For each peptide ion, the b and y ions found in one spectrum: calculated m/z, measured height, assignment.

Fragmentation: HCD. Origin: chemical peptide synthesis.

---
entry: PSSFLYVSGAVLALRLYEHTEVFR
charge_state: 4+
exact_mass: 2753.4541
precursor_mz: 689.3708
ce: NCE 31
mzs: [175.119, 185.092, 272.124, 394.706, 419.193, 532.277, 550.298, 582.661, 625.348, 651.346, 654.358, 675.352, 687.381, 695.340, 731.894, 735.728, 741.736, 767.412, 779.430, 794.408, 823.954, 828.453, 873.489, 909.007, 937.518, 981.034, 1009.499, 1030.568, 1112.100, 1168.642]
intensities: [692, 1550, 854, 385, 1290, 2103, 586, 621, 1214, 1180, 2659, 561, 1619, 2028, 446, 446, 1527, 2639, 1361, 1032, 3643, 458, 2534, 1147, 4048, 10000, 662, 4019, 2549, 531]
assignment: ["y1", "b2", "b3", "y6++", "b4", "b5", "y4", "y14+++", "y16+++", "y5", "y17+++", "y10++", "y18+++", "b6", "y11++", "b20+++", "y19+++", "y12++", "y20+++", "b7", "y13++", "y21+++", "y14++", "y15++", "y16++", "y17++", "b10", "y18++", "y19++", "y20++"]

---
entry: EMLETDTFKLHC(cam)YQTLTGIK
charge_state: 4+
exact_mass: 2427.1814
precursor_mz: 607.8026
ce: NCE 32
mzs: [147.113, 159.113, 260.197, 261.090, 317.218, 418.266, 462.263, 531.350, 542.279, 570.640, 608.982, 610.808, 632.398, 642.664, 667.350, 685.679, 723.373, 731.398, 760.456, 804.932, 855.456, 912.969, 923.520, 963.493, 1028.014, 1083.550, 1084.556, 1220.609]
intensities: [8872, 1846, 1676, 2257, 3308, 6699, 562, 2462, 2101, 2328, 1635, 2908, 5781, 10000, 2812, 4167, 3611, 5518, 4392, 5786, 8169, 7046, 4194, 7925, 3010, 3545, 2866, 2118]
assignment: ["y1", "y3++", "y2", "b2", "y3", "y4", "y8++", "y5", "y9++", "y14+++", "y15+++", "y10++", "y6", "y16+++", "y11++", "y17+++", "y18+++", "y12++", "y7", "y13++", "y14++", "y15++", "y8", "y16++", "y17++", "y9", "y18++", "y10"]

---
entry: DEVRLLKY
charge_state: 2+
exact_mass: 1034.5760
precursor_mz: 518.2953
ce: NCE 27
mzs: [182.081, 245.077, 307.169, 310.176, 344.145, 396.261, 423.260, 427.758, 460.782, 500.246, 536.344, 613.330, 692.445, 726.414, 791.514, 854.509]
intensities: [2949, 1519, 178, 1862, 90, 1310, 218, 435, 1376, 427, 123, 1315, 579, 10000, 839, 3367]
assignment: ["y1", "b2", "b5++", "y2", "b3", "y6++", "y3", "b7++", "y7++", "b4", "y4", "b5", "y5", "b6", "y6", "b7"]

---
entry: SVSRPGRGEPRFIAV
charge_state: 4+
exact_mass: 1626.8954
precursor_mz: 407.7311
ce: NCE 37
mzs: [118.086, 187.108, 189.123, 393.883, 399.222, 430.241, 442.906, 452.262, 463.744, 480.600, 481.272, 504.279, 514.295, 527.294, 551.312, 590.321, 599.838, 663.855, 702.430, 720.397, 888.494]
intensities: [3357, 1545, 1766, 10000, 324, 251, 2507, 199, 2266, 1338, 8516, 438, 2389, 823, 609, 672, 4128, 675, 1913, 391, 548]
assignment: ["y1", "b2", "y2", "b11+++", "b8++", "b4", "b12+++", "y12+++", "b9++", "b13+++", "y13+++", "b14+++", "y14+++", "b5", "y10++", "b11++", "y11++", "b12++", "y6", "b13++", "y8"]

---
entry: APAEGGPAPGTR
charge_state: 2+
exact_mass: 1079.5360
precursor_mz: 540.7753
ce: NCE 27
mzs: [169.097, 175.119, 240.134, 276.167, 299.669, 328.180, 333.188, 356.690, 369.177, 421.212, 426.198, 430.241, 456.730, 483.220, 501.278, 505.257, 580.273, 598.331, 651.310, 655.352, 712.374, 748.362, 841.416, 906.432, 912.453, 1009.506]
intensities: [2825, 204, 1689, 51, 175, 38, 144, 62, 2338, 79, 675, 2163, 332, 993, 195, 10000, 183, 2842, 784, 2021, 5845, 42, 2981, 55, 3833, 136]
assignment: ["b2", "y1", "b3", "y2", "y6++", "y7++", "y3", "y8++", "b4", "y9++", "b5", "y4", "y10++", "b6", "y5", "y11++", "b7", "y6", "b8", "y7", "y8", "b9", "y9", "b11", "y10", "y11"]

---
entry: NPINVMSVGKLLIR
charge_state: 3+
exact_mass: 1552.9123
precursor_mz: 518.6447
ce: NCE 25
mzs: [175.119, 212.103, 257.689, 288.203, 321.737, 325.187, 350.247, 399.782, 401.287, 439.230, 443.298, 508.818, 514.371, 538.298, 558.352, 577.324, 615.374, 642.466, 669.339, 671.916, 699.488, 720.442, 756.371, 798.556, 885.588, 912.461, 1016.628]
intensities: [345, 966, 93, 584, 200, 1966, 801, 455, 829, 218, 2597, 6012, 1294, 273, 2910, 224, 10000, 224, 125, 4962, 1058, 1563, 77, 110, 488, 75, 370]
assignment: ["y1", "b2", "y4++", "y2", "y5++", "b3", "y6++", "y7++", "y3", "b4", "y8++", "y9++", "y4", "b5", "y10++", "b11++", "y11++", "y5", "b6", "y12++", "y6", "y13++", "b7", "y7", "y8", "b9", "y9"]